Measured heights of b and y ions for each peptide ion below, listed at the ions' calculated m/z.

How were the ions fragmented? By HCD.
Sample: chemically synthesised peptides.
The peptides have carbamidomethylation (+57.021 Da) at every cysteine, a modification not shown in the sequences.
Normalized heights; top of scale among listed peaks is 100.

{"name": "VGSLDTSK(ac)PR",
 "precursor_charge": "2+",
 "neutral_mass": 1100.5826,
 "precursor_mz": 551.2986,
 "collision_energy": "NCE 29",
 "peak_list": [
  {"peak_mz": 157.097, "intensity": 17, "annotation": "b2"},
  {"peak_mz": 175.119, "intensity": 3, "annotation": "y1"},
  {"peak_mz": 244.129, "intensity": 23, "annotation": "b3"},
  {"peak_mz": 272.172, "intensity": 23, "annotation": "y2"},
  {"peak_mz": 357.213, "intensity": 1, "annotation": "b4"},
  {"peak_mz": 429.738, "intensity": 3, "annotation": "y7^2+"},
  {"peak_mz": 442.277, "intensity": 9, "annotation": "y3"},
  {"peak_mz": 464.243, "intensity": 10, "annotation": "b9^2+"},
  {"peak_mz": 472.240, "intensity": 6, "annotation": "b5"},
  {"peak_mz": 473.254, "intensity": 2, "annotation": "y8^2+"},
  {"peak_mz": 529.309, "intensity": 31, "annotation": "y4"},
  {"peak_mz": 630.357, "intensity": 54, "annotation": "y5"},
  {"peak_mz": 745.384, "intensity": 100, "annotation": "y6"},
  {"peak_mz": 858.468, "intensity": 24, "annotation": "y7"},
  {"peak_mz": 927.478, "intensity": 2, "annotation": "b9"},
  {"peak_mz": 945.500, "intensity": 16, "annotation": "y8"},
  {"peak_mz": 1002.521, "intensity": 32, "annotation": "y9"}
]}

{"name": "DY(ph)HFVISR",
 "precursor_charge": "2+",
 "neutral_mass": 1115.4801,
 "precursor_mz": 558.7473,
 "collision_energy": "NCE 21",
 "peak_list": [
  {"peak_mz": 175.119, "intensity": 17, "annotation": "y1"},
  {"peak_mz": 262.151, "intensity": 38, "annotation": "y2"},
  {"peak_mz": 359.064, "intensity": 7, "annotation": "b2"},
  {"peak_mz": 375.235, "intensity": 62, "annotation": "y3"},
  {"peak_mz": 379.719, "intensity": 100, "annotation": "y6^2+"},
  {"peak_mz": 474.303, "intensity": 48, "annotation": "y4"},
  {"peak_mz": 496.123, "intensity": 52, "annotation": "b3"},
  {"peak_mz": 501.234, "intensity": 84, "annotation": "y7^2+"},
  {"peak_mz": 621.372, "intensity": 54, "annotation": "y5"},
  {"peak_mz": 643.191, "intensity": 42, "annotation": "b4"},
  {"peak_mz": 742.260, "intensity": 50, "annotation": "b5"},
  {"peak_mz": 758.431, "intensity": 19, "annotation": "y6"},
  {"peak_mz": 855.344, "intensity": 39, "annotation": "b6"}
]}

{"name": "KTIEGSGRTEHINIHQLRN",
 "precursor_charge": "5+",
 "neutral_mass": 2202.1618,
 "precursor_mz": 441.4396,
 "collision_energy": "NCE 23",
 "peak_list": [
  {"peak_mz": 265.656, "intensity": 12, "annotation": "y4^2+"},
  {"peak_mz": 399.539, "intensity": 12, "annotation": "b11^3+"},
  {"peak_mz": 402.246, "intensity": 12, "annotation": "y3"},
  {"peak_mz": 415.230, "intensity": 24, "annotation": "b8^2+"},
  {"peak_mz": 447.749, "intensity": 18, "annotation": "y7^2+"},
  {"peak_mz": 504.291, "intensity": 24, "annotation": "y8^2+"},
  {"peak_mz": 558.629, "intensity": 12, "annotation": "b15^3+"},
  {"peak_mz": 558.964, "intensity": 12, "annotation": "y14^3+"},
  {"peak_mz": 577.971, "intensity": 47, "annotation": "y15^3+"},
  {"peak_mz": 598.805, "intensity": 18, "annotation": "b11^2+"},
  {"peak_mz": 620.986, "intensity": 100, "annotation": "y16^3+"},
  {"peak_mz": 768.910, "intensity": 6, "annotation": "b14^2+"}
]}